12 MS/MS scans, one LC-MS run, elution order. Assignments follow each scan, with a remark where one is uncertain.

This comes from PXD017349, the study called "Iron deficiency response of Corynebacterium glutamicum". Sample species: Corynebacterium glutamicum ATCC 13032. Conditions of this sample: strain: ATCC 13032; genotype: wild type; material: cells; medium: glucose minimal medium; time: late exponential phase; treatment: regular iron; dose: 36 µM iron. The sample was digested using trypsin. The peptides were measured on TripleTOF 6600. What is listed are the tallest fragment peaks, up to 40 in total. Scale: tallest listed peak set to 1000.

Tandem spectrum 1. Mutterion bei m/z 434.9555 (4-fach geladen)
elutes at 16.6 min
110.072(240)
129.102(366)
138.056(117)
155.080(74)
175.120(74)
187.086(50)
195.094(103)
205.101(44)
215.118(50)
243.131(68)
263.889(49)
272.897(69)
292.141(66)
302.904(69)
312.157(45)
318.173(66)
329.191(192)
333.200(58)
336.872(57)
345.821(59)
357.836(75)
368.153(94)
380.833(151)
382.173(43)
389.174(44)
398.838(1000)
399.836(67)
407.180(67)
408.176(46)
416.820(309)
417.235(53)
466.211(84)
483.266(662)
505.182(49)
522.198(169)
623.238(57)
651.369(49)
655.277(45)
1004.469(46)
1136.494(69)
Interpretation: MKVSADTPGHDDPGPGR (very likely, 90%)
Mods: none
Monoisotopic mass: 1735.7948 Da
Precursor mass error: -1.1 ppm
Matched intensity: 28%
Bond coverage: 4 of 16
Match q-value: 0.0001
Source protein: Putative pre-16S rRNA nuclease (Cgl1631, Q8NQ23)
Labelled peaks: 483.27 y5, 110.07 imm. H, 329.19 y3, 522.20 int(PGHDD), 175.12 y1, 292.14 int(PGH), 1004.47 y10

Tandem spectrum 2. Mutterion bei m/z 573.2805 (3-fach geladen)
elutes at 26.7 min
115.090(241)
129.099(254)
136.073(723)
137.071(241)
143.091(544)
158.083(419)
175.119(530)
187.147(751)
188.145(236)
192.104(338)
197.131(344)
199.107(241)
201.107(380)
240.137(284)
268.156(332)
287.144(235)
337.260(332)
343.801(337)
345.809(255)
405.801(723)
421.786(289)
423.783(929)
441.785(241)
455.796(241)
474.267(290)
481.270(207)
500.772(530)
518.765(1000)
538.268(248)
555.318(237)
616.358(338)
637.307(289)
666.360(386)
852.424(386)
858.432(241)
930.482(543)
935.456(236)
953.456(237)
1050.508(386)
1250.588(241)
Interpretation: AAEPVAEPTADYEKAR (very likely, 90%)
Mods: none
Monoisotopic mass: 1716.8319 Da
Precursor mass error: -7.1 ppm
Matched intensity: 21%
Bond coverage: 6 of 15
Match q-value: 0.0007
Source protein: Ribonuclease E (Cgl2364, Q8NN49)
Labelled peaks: 136.07 imm. Y, 175.12 y1, 666.36 y5, 852.42 y7, 1050.51 y9, 1250.59 y11, 953.46 y8, 935.46 y8-H2O

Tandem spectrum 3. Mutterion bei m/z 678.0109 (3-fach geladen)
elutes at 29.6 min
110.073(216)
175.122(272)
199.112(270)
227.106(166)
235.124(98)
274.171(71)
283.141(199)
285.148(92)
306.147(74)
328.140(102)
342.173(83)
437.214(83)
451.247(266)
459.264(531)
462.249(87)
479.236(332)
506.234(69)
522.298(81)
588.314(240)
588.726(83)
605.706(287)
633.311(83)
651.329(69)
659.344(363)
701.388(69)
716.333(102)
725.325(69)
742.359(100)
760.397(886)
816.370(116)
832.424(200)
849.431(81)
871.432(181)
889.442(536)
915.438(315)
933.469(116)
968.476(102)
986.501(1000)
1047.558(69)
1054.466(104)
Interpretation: VNQHPGQATLPETAEGQVR (near certain, 99%)
Mods: none
Monoisotopic mass: 2031.0134 Da
Precursor mass error: -1.2 ppm
Matched intensity: 66%
Bond coverage: 11 of 18
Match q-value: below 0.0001
Source protein: tRNA-2-methylthio-N(6)-dimethylallyladenosine synthase (miaB, Q8NP67)
Labelled peaks: 986.50 y9, 760.40 y7, 889.44 y8, 459.26 y4, 659.34 y6, 479.24 b4, 915.44 b9-H2O, 175.12 y1, 588.31 y5, 110.07 imm. H, 283.14 int(PGQ), 871.43 y8-H2O, 933.47 b9, 968.48 y9-H2O, 633.31 b6, 342.17 b3

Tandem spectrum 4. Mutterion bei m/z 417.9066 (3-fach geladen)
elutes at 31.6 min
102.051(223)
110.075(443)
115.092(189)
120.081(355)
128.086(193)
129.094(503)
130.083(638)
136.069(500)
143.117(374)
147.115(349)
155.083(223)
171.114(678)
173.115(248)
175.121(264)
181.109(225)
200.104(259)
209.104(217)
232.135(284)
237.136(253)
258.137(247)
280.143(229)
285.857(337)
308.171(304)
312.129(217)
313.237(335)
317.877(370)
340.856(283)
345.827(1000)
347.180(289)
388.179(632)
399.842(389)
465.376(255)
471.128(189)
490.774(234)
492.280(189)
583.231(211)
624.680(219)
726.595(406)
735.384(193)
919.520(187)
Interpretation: LGAAAAHVLTAEK (toss-up, 60%)
Labelled peaks: 171.11 b2, 143.12 a2, 147.12 y1

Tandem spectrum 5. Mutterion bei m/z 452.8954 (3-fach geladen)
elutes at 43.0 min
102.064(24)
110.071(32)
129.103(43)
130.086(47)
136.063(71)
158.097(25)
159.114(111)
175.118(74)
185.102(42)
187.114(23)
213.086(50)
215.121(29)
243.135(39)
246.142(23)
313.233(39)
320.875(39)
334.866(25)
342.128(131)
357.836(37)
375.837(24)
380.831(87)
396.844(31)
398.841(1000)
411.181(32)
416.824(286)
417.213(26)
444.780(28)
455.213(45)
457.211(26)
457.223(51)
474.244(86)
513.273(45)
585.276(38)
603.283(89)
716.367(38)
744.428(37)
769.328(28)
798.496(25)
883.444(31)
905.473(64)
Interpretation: SVPDELIEGGNAR (very likely, 90%)
Mods: none
Monoisotopic mass: 1355.6681 Da
Precursor mass error: -2.8 ppm
Matched intensity: 17%
Bond coverage: 5 of 12
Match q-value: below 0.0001
Source protein: DNA gyrase subunit B (gyrB, Q8NUD3)
Labelled peaks: 159.11 a2, 603.28 y6, 474.24 y5, 175.12 y1, 585.28 y6-H2O, 716.37 y7, 883.44 b8, 457.21 y5-NH3, 417.21 y4

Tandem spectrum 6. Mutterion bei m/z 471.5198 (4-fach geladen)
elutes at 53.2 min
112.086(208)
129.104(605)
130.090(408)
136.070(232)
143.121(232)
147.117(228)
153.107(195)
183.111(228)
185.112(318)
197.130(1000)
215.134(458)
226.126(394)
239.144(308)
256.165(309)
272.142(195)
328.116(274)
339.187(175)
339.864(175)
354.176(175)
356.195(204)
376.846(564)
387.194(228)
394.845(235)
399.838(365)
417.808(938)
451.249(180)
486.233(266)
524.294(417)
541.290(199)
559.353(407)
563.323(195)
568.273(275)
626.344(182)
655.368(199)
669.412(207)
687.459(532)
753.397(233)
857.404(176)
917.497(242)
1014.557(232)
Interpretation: ELNKLGLTPDDVRVVSK (very likely, 90%)
Mods: none
Monoisotopic mass: 1882.0524 Da
Precursor mass error: -1.2 ppm
Matched intensity: 16%
Bond coverage: 5 of 16
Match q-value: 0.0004
Source protein: 3-oxoacyl-(Acyl-carrier-protein) synthase (Cgl0836, Q8NS46)
Labelled peaks: 687.46 y6, 215.13 a2, 917.50 y8, 1014.56 y9, 112.09 imm. R-NH3, 541.29 b10^2, 655.37 b6

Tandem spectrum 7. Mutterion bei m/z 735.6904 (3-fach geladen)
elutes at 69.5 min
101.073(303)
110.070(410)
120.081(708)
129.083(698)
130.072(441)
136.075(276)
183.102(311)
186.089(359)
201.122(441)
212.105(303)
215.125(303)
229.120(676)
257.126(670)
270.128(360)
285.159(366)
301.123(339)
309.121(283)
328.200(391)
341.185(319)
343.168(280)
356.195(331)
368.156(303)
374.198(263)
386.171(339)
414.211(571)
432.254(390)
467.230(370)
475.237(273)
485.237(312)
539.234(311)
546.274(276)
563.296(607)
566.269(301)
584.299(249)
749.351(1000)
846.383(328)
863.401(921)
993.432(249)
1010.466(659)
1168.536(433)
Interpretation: VEAGQVIADGPGTFNGEMSLGR (very likely, 90%)
Mods: none
Monoisotopic mass: 2204.0532 Da
Precursor mass error: -1.7 ppm
Matched intensity: 48%
Bond coverage: 9 of 21
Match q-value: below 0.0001
Source protein: DNA-directed RNA polymerase subunit beta (rpoB, Q8NT26)
Labelled peaks: 749.35 y7, 863.40 y8, 120.08 imm. F, 229.12 b2, 1010.47 y9, 563.30 y5, 201.12 a2, 1168.54 y11, 328.20 y3-NH3, 432.25 y4, 467.23 b5-H2O, 846.38 y8-NH3, 485.24 b5, 546.27 y5-NH3, 584.30 b6, 993.43 y9-NH3

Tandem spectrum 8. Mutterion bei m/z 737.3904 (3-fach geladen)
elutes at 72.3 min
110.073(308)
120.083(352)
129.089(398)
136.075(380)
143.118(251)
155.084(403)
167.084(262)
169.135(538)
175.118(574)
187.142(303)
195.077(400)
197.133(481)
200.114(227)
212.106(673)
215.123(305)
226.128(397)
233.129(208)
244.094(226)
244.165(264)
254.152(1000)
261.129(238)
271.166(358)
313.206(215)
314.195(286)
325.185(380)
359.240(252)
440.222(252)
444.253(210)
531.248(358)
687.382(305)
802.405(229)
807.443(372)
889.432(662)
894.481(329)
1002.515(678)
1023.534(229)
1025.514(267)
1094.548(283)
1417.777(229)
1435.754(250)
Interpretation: LTGINEFPNLAESPLPADRR (toss-up, 60%)
Labelled peaks: 254.15 b3-H2O, 175.12 y1, 325.19 int(PNL), 807.44 y7-NH3, 120.08 imm. F, 894.48 y8-NH3, 187.14 a2, 314.20 y2-NH3, 1094.55 y10-NH3, 244.17 a3, 440.22 int(PADR), 1435.75 y13, 1023.53 y9-NH3, 1417.78 y13-H2O

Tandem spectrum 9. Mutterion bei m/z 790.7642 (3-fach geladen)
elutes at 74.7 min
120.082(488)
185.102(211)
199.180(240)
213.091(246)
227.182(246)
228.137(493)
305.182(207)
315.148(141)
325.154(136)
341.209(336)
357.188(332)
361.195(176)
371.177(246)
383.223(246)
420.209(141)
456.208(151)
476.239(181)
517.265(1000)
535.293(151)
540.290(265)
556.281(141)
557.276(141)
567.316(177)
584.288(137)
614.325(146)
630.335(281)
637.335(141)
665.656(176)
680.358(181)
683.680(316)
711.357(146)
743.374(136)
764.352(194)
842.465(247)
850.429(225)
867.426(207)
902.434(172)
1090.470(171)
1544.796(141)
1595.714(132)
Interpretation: ILVQINEAETTTASGLVIPDSAK (toss-up, 60%)
Labelled peaks: 517.27 y5, 630.34 y6, 199.18 a2, 305.18 y3, 902.43 y18^2, 420.21 y4

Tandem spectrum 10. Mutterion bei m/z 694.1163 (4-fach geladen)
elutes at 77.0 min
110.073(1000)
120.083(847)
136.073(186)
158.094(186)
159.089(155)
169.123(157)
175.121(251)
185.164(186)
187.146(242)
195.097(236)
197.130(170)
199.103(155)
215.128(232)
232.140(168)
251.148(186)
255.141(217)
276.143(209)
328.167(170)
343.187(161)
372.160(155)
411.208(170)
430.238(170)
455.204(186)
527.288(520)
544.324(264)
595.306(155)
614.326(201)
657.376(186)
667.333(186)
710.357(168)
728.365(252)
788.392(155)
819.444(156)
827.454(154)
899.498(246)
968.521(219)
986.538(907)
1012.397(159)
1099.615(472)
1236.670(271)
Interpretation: LTVITDTHWNADAVHLSNQLAQLGR (very likely, 90%)
Mods: none
Monoisotopic mass: 2772.4307 Da
Precursor mass error: +1.9 ppm
Matched intensity: 50%
Bond coverage: 7 of 24
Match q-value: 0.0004
Source protein: Predicted membrane components of an uncharacterized iron-regulated ABC-type transporter SufB (Cgl1563, Q8NQ76)
Labelled peaks: 110.07 imm. H, 986.54 y9, 527.29 y5-NH3, 1099.62 y10, 1236.67 y11, 544.32 y5, 175.12 y1, 899.50 y8, 187.15 a2, 968.52 y9-H2O, 251.15 int(HL), 158.09 y1-NH3, 197.13 b2-H2O, 232.14 y2, 159.09 imm. W

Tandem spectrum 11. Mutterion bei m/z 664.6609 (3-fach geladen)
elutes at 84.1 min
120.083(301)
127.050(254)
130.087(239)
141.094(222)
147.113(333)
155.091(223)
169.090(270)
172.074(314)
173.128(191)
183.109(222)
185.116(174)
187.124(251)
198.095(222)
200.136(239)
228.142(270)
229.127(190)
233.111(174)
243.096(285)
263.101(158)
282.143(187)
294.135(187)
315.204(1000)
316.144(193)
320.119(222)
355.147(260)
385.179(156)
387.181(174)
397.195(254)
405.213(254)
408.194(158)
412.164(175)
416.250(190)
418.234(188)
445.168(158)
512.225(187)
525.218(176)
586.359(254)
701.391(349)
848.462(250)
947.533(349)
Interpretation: GNAEMDSLVQVFDGITPAK (very likely, 90%)
Mods: none
Monoisotopic mass: 1990.9670 Da
Precursor mass error: -3.1 ppm
Matched intensity: 36%
Bond coverage: 8 of 18
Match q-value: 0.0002
Source protein: Phosphoenolpyruvate carboxylase (ppc, P12880)
Labelled peaks: 315.20 y3, 701.39 y7, 947.53 y9, 147.11 y1, 172.07 b2, 120.08 imm. F, 586.36 y6, 848.46 y8, 130.09 y1-NH3, 416.25 y4

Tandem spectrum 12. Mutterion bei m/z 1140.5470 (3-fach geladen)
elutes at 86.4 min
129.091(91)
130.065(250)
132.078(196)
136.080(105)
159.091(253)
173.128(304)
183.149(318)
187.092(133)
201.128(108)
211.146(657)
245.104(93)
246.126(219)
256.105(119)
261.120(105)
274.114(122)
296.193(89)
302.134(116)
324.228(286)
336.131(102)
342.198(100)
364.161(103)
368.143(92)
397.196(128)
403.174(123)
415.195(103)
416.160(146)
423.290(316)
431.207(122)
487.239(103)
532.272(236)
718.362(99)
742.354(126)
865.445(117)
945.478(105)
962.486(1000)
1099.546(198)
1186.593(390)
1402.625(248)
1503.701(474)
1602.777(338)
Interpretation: TVSWEDGNEYPLIVVDVTSESHPFWTGAQR (very likely, 90%)
Mods: none
Monoisotopic mass: 3418.6106 Da
Precursor mass error: +2.5 ppm
Matched intensity: 58%
Bond coverage: 8 of 29
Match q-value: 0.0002
Source protein: Large ribosomal subunit protein bL31B (rpmE2, Q8NS12)
Labelled peaks: 962.49 y8, 211.15 int(PL), 1503.70 y13, 1186.59 y10, 1602.78 y14, 183.15 int(PL-CO), 173.13 a2, 324.23 int(PLI), 159.09 imm. W, 1402.63 y12, 1099.55 y9, 431.21 int(PFW), 865.45 y7, 718.36 y6